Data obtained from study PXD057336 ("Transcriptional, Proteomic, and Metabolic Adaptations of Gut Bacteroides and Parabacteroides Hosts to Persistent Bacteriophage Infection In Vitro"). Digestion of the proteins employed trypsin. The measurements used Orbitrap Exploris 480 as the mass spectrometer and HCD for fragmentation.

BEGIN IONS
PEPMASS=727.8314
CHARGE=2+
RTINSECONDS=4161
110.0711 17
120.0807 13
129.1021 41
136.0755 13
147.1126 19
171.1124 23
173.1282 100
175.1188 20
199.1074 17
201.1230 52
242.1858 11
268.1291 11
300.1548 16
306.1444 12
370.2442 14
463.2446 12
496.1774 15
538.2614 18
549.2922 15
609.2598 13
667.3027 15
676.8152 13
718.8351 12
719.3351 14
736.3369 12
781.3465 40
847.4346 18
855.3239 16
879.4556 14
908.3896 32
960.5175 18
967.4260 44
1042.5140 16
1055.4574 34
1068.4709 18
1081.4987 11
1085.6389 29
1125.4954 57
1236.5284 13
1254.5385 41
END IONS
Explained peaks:
y1 175.1188
y4 538.2614
y5 667.3027
y6 781.3465
y7 967.4260
y8 1068.4709
y9 1125.4954
y10 1254.5385
b2 201.1230
y10-H2O 1236.5284
a2 173.1282
int. LEG 300.1548
Imm-F 120.0807
What it could be:
  SLEGTWNETFDR | confident
Modifications: none
Formula: C63H91N17O23
Theoretical neutral mass: 1453.6474 Da
Precursor mass error: +0.6 ppm
Intensity explained: 49%
Measured neutral mass: 1453.648 Da
Order taken from the database: S1-L2, T9-D11
Probable second peptide in the scan: DNEHLMDLLNNK (2+), giving y1 147.1126, b4 496.1774, b5 609.2598, y7 847.4346, b7 855.3239, y8 960.5175, b9 1081.4987